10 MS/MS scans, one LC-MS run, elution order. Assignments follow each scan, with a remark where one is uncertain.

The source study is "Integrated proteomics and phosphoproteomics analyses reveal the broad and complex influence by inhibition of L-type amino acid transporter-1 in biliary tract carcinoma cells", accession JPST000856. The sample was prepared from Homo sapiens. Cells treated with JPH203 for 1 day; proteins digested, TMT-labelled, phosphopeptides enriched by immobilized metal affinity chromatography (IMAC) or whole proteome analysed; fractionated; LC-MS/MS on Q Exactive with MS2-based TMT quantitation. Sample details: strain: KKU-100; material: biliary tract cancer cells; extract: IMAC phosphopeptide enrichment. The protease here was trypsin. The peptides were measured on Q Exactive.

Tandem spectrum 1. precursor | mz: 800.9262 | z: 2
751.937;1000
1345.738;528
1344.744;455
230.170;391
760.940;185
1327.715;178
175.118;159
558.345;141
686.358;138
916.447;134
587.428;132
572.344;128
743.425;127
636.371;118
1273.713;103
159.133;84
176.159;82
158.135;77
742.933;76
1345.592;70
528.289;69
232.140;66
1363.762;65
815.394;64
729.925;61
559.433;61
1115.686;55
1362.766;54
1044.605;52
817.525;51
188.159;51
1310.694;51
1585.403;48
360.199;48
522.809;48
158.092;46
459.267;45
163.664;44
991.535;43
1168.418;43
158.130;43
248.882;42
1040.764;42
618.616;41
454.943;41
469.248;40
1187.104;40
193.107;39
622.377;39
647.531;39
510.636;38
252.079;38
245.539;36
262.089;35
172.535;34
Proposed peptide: (+229.16)-K(+229.16)TESAS(+79.97)VQGR (confidence 0.98)
Modifications: a TMT 6/10/11-plex tag on the N-terminus, a TMT 6/10/11-plex tag on K1 and phosphorylation on S6; Calculated monoisotopic mass: 1599.8387 Da; Matched intensity: 46%; Bonds covered: 6 of 9; Order not shown by the fragments: T2-E3, S4-S6
Peak labels: 158.092 y1-NH3; 175.118 y1; 230.170 whole tag; 232.140 y2; 360.199 y3; 459.267 y4; 522.809 b6-H3PO4 2+; 528.289 y5-H3PO4; 559.433 a1; 572.344 b7-H3PO4 2+; 587.428 b1; 636.371 b8-H3PO4 2+; 686.358 y7-H3PO4; 751.937 parent-H3PO4 2+; 815.394 y8-H3PO4; 817.525 b3; 916.447 y9-H3PO4; 1044.605 b6-H3PO4

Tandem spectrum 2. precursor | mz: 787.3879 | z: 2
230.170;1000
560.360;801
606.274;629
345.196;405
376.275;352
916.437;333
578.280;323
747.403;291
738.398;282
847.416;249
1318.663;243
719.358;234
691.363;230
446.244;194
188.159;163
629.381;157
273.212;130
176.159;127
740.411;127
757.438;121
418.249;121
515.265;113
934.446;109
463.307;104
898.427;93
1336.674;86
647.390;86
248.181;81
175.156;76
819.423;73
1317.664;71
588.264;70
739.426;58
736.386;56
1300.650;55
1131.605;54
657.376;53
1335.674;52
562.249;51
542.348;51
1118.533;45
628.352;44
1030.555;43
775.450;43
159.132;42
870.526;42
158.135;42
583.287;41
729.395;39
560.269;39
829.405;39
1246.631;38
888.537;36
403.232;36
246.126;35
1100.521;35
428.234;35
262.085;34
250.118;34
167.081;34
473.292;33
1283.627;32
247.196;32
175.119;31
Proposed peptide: (+229.16)-DTC(+57.02)IQS(+79.97)PSK(+229.16) (confidence 0.99)
Modifications: a TMT 6/10/11-plex tag on the N-terminus, carbamidomethylation on C3, phosphorylation on S6 and a TMT 6/10/11-plex tag on K9; Calculated monoisotopic mass: 1572.7625 Da; Matched intensity: 68%; Bonds covered: 8 of 8; Order not shown by the fragments: none
Peak labels: 230.170 whole tag; 262.085 int. TC(+57.02); 345.196 b1; 376.275 y1; 418.249 a2; 428.234 b2-H2O; 446.244 b2; 463.307 y2; 542.348 y3-H2O; 560.360 y3; 578.280 a3; 588.264 b3-H2O; 606.274 b3; 629.381 y4-H3PO4; 691.363 a4; 719.358 b4; 738.398 parent-H3PO4 2+; 757.438 y5-H3PO4; 819.423 a5; 829.405 b5-H2O; 847.416 b5; 870.526 y6-H3PO4; 916.437 b6-H3PO4; 1030.555 y7-H3PO4; 1100.521 b8-H3PO4; 1131.605 y8-H3PO4

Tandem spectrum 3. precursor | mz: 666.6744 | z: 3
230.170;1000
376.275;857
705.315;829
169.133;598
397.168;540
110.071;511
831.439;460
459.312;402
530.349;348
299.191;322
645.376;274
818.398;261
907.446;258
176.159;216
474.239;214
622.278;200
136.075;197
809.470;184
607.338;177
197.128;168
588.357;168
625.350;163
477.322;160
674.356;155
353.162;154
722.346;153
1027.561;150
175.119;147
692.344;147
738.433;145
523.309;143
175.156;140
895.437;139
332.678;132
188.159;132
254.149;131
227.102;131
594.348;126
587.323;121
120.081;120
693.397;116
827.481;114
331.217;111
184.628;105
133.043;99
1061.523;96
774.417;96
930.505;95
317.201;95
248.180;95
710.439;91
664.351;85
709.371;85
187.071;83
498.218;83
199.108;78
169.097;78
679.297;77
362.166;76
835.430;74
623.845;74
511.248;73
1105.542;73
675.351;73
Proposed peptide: (+229.16)-S(+79.97)PQTLAPVGEDAM(+15.99)K(+229.16) (confidence 0.99)
Modifications: a TMT 6/10/11-plex tag on the N-terminus, phosphorylation on S1, oxidation on M13 and a TMT 6/10/11-plex tag on K14; Calculated monoisotopic mass: 1996.9946 Da; Matched intensity: 55%; Bonds covered: 8 of 13; Order not shown by the fragments: P2-Q3, T4-A6, P7-V8, G9-E10
Peak labels: 230.170 whole tag; 254.149 int. PVG; 376.275 y1; 397.168 b1; 459.312 y2-CH4SO; 498.218 int. PVGED; 523.309 y2; 530.349 y3-CH4SO; 594.348 y3; 622.278 b3; 625.350 b4-H3PO4; 645.376 y4-CH4SO; 692.344 y4-NH3; 705.315 b4-H2O; 709.371 y4; 738.433 b5-H3PO4; 774.417 y5-CH4SO; 809.470 b6-H3PO4; 818.398 b5-H2O; 831.439 y6-CH4SO; 895.437 y6; 907.446 b6; 930.505 y7-CH4SO; 1027.561 y8-CH4SO

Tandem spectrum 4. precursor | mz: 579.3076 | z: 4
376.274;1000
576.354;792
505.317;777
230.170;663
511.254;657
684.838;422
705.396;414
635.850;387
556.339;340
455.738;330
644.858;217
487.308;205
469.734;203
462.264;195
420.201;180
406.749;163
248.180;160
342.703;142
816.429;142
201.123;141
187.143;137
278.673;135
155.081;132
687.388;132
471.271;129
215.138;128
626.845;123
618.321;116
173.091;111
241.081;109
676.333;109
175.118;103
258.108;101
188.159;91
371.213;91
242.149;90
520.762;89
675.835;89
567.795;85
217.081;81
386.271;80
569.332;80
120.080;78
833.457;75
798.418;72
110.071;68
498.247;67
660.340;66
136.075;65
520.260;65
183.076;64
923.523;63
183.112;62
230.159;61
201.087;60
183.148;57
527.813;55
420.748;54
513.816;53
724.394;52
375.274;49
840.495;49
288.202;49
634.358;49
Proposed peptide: (+229.16)-RST(+79.97)QGVTLTDLQEAEK(+229.16) (confidence 0.60); or (+229.16)-RS(+79.97)TQGVTLTDLQEAEK(+229.16) (confidence 0.40)
Localization is not certain.
Peak labels under the best match: 173.091 int. EA-CO; 183.076 int. EA-H2O; 183.112 int. VT-H2O; 187.143 int. TL-CO; 201.087 int. EA; 201.123 int. VT; 215.138 int. TL; 217.081 int. TD; 230.170 whole tag; 242.149 int. LQ; 258.108 int. QE; 278.673 b3-H3PO4 2+; 342.703 b4-H3PO4 2+; 371.213 b5-H3PO4 2+; 376.274 y1; 386.271 b1; 420.201 b5 2+; 420.748 b6-H3PO4 2+; 469.734 b6 2+; 471.271 b7-H3PO4 2+; 487.308 y2-H2O; 505.317 y2; 511.254 b7-H2O 2+; 520.260 b7 2+; 527.813 b8-H3PO4 2+; 556.339 b3-H3PO4; 567.795 b8-H2O 2+; 576.354 y3; 618.321 b9-H2O 2+; 635.850 b10-H3PO4 2+; 675.835 b10-H2O 2+; 676.333 b10-H2O 2+ isotope; 684.838 b10 2+; 687.388 y4-H2O; 705.396 y4; 816.429 y5-NH3; 833.457 y5; 840.495 b6-H3PO4

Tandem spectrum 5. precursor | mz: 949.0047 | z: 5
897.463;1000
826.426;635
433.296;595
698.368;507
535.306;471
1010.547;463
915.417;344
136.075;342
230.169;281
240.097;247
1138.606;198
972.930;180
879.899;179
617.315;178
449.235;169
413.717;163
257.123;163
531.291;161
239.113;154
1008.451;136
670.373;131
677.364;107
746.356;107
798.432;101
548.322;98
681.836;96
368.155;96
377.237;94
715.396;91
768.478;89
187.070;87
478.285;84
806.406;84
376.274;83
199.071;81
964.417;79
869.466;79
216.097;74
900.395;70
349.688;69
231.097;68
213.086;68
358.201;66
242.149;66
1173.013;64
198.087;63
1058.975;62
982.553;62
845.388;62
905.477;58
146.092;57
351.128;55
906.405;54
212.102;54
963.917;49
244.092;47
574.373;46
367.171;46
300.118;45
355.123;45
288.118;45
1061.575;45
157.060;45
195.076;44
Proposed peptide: (+229.16)-FTGYQAIQQQSSSETEGEGGNTADAS(+79.97)S(+79.97)EEEGDRVEEDGK(+229.16) (confidence 0.30); or (+229.16)-FTGYQAIQQQS(+79.97)SSETEGEGGNTADASS(+79.97)EEEGDRVEEDGK(+229.16) (confidence 0.10); or (+229.16)-FTGYQAIQQQSS(+79.97)SETEGEGGNTADASS(+79.97)EEEGDRVEEDGK(+229.16) (confidence 0.10); or (+229.16)-FTGYQAIQQQSSS(+79.97)ETEGEGGNTADASS(+79.97)EEEGDRVEEDGK(+229.16) (confidence 0.10)
Localization is not certain.
Peak labels under the best match: 136.075 immonium Y; 187.070 int. EG; 198.087 int. QS-H2O; 213.086 int. ET-H2O; 216.097 int. QS; 230.169 whole tag; 231.097 int. ET; 242.149 int. IQ; 244.092 int. GEG; 257.123 int. QQ; 288.118 int. TEG; 376.274 y1; 377.237 b1; 433.296 y2; 478.285 b2; 531.291 y7 2+; 535.306 b3; 548.322 y3; 617.315 y9 2+; 670.373 a4; 677.364 y4; 681.836 y10 2+; 698.368 b4; 746.356 y11 2+; 798.432 a5; 806.406 y5; 826.426 b5; 845.388 y13-H3PO4 2+; 869.466 a6; 897.463 b6; 905.477 y6; 982.553 a7; 1010.547 b7; 1061.575 y7; 1138.606 b8

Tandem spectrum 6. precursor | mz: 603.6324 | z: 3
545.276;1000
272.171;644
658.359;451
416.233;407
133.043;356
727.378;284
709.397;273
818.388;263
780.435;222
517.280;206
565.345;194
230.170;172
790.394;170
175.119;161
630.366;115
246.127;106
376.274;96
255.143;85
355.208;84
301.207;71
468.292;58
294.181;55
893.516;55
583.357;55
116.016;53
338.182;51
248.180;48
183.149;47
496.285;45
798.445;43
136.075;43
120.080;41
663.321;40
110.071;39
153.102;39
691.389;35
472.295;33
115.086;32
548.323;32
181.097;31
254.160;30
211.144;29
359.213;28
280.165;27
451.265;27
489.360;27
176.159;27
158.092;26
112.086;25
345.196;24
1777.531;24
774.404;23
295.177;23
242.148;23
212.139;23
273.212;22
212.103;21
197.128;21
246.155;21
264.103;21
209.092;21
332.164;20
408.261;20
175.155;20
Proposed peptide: (+229.16)-ADEIC(+57.02)IAGSPLT(+79.97)PR (confidence 0.99)
Modifications: a TMT 6/10/11-plex tag on the N-terminus, carbamidomethylation on C5 and phosphorylation on T12; Calculated monoisotopic mass: 1807.8742 Da; Matched intensity: 77%; Bonds covered: 8 of 13; Order not shown by the fragments: I6-S9, P10-T12
Peak labels: 112.086 immonium R-NH3; 133.043 immonium C(cam); 158.092 y1-NH3; 175.119 y1; 183.149 int. PL-CO; 211.144 int. PL; 230.170 whole tag; 242.148 int. IAG; 254.160 y2-H2O; 255.143 y2-NH3; 272.171 y2; 273.212 a1; 301.207 b1; 332.164 y5 2+; 355.208 y3-H3PO4; 416.233 b2; 468.292 y4-H3PO4; 517.280 a3; 545.276 b3; 565.345 y5-H3PO4; 630.366 a4; 658.359 b4; 663.321 y5; 709.397 y7-H3PO4; 780.435 y8-H3PO4; 790.394 a5; 818.388 b5; 893.516 y9-H3PO4

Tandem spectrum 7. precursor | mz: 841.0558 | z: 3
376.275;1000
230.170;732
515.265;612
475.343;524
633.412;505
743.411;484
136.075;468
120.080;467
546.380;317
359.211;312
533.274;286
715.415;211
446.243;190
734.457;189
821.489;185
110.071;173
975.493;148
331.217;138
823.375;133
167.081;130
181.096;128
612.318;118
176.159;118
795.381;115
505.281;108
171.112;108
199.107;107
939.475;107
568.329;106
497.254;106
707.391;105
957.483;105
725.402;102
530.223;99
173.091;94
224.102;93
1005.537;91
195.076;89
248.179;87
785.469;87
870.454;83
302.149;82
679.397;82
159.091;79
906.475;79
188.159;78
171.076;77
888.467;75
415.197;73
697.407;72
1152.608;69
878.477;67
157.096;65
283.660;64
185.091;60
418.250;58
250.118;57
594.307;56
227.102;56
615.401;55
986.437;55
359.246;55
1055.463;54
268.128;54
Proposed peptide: (+229.16)-ESSPLYS(+79.97)PTFS(+79.97)DSTSAVK(+229.16) (confidence 0.80); or (+229.16)-ESSPLYS(+79.97)PT(+79.97)FSDSTSAVK(+229.16) (confidence 0.05); or (+229.16)-ESSPLYSPT(+79.97)FS(+79.97)DSTSAVK(+229.16) (confidence 0.05)
Localization is not certain.
Peak labels under the best match: 120.080 immonium F; 136.075 immonium Y; 157.096 int. SP-CO; 167.081 int. SP-H2O; 171.112 int. AV; 181.096 int. PT-H2O; 185.091 int. SP; 199.107 int. PT; 230.170 whole tag; 331.217 a1; 359.211 b1; 359.246 y1-NH3; 376.275 y1; 418.250 a2; 446.243 b2; 475.343 y2; 505.281 a3; 515.265 b3-H2O; 533.274 b3; 546.380 y3; 612.318 b4-H2O; 615.401 y4-H2O; 633.412 y4; 715.415 a5; 725.402 b5-H2O; 734.457 y5; 743.411 b5; 821.489 y6; 878.477 a6; 888.467 b6-H2O; 906.475 b6; 975.493 b7-H3PO4; 986.437 y15-NH3 2+; 1005.537 y8-H3PO4; 1055.463 b7-H2O; 1152.608 y9-H3PO4

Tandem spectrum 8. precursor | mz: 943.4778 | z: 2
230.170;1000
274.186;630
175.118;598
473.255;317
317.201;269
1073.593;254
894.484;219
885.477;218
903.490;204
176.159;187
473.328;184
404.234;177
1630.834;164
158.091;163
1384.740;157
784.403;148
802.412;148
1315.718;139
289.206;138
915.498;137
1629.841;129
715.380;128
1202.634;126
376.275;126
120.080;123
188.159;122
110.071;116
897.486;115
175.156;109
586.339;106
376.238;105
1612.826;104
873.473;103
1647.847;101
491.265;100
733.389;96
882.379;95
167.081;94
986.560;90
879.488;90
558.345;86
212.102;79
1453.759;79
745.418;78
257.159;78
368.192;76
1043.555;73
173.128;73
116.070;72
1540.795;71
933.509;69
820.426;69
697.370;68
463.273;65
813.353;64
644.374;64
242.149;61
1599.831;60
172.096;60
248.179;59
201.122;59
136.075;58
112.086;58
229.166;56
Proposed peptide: (+229.16)-SSS(+79.97)LESLQTAVAEVR (confidence 0.99)
Modifications: a TMT 6/10/11-plex tag on the N-terminus and phosphorylation on S3; Calculated monoisotopic mass: 1884.9397 Da; Matched intensity: 62%; Bonds covered: 11 of 14; Order not shown by the fragments: A10-E13
Peak labels: 112.086 immonium R-NH3; 158.091 y1-NH3; 173.128 int. SL-CO; 175.118 y1; 201.122 int. SL; 230.170 whole tag; 242.149 int. LQ; 257.159 y2-NH3; 274.186 y2; 289.206 a1; 317.201 b1; 376.238 a2; 404.234 b2; 473.255 b3-H3PO4; 586.339 b4-H3PO4; 644.374 y6; 715.380 b5-H3PO4; 745.418 y7; 802.412 b6-H3PO4; 813.353 b5; 873.473 y8; 882.379 b6-H2O; 894.484 parent-H3PO4 2+; 915.498 b7-H3PO4; 986.560 y9; 1043.555 b8-H3PO4; 1073.593 y10; 1202.634 y11; 1315.718 y12; 1384.740 y13-H3PO4

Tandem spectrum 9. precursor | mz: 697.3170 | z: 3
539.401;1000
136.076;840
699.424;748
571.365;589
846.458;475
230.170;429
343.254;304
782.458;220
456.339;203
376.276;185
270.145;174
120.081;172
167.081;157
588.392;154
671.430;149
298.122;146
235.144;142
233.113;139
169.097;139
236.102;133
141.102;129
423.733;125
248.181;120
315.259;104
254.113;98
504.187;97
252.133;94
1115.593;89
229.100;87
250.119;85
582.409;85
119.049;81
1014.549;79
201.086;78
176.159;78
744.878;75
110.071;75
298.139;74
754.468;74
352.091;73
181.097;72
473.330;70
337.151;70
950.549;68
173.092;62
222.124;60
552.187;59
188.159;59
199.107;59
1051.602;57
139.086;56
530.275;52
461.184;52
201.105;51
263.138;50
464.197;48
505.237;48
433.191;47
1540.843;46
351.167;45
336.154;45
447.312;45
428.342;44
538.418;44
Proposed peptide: (+229.16)-ILDQM(+15.99)PATPSS(+79.97)PMYVD (confidence 0.65); or (+229.16)-ILDQM(+15.99)PATPS(+79.97)SPMYVD (confidence 0.15); or (+229.16)-ILDQM(+15.99)PATPSSPMY(+79.97)VD (confidence 0.15)
Localization is not certain.
Peak labels under the best match: 136.076 immonium Y; 230.170 whole tag; 233.113 y2; 252.133 int. PAT-H2O; 270.145 int. PAT; 315.259 a1; 343.254 b1; 352.091 int. PSS(+79.97); 428.342 a2; 456.339 b2; 571.365 b3; 671.430 a4; 699.424 b4; 782.458 b5-CH4SO; 846.458 b5; 950.549 b7-CH4SO; 1014.549 b7; 1051.602 b8-CH4SO; 1115.593 b8

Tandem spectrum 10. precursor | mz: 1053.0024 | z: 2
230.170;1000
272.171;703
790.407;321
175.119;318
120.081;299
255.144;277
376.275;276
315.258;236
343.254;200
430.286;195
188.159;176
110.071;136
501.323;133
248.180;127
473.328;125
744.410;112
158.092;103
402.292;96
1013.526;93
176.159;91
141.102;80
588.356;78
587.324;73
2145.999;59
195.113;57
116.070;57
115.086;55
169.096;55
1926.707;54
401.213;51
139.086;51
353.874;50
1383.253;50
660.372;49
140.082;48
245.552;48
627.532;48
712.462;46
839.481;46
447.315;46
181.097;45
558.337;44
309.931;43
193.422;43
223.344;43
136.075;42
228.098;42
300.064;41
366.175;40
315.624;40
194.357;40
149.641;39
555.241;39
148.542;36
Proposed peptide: (+229.16)-LSASS(+79.97)SISSADLFEEPR (confidence 0.35); or (+229.16)-LSASSS(+79.97)ISSADLFEEPR (confidence 0.35); or (+229.16)-LSASSSIS(+79.97)SADLFEEPR (confidence 0.15); or (+229.16)-LSASSSISS(+79.97)ADLFEEPR (confidence 0.15)
Localization is not certain.
Peak labels under the best match: 120.081 immonium F; 158.092 y1-NH3; 175.119 y1; 230.170 whole tag; 255.144 y2-NH3; 272.171 y2; 315.258 a1; 343.254 b1; 401.213 y3; 402.292 a2; 430.286 b2; 473.328 a3; 501.323 b3; 588.356 b4; 744.410 b6-H3PO4; 790.407 y6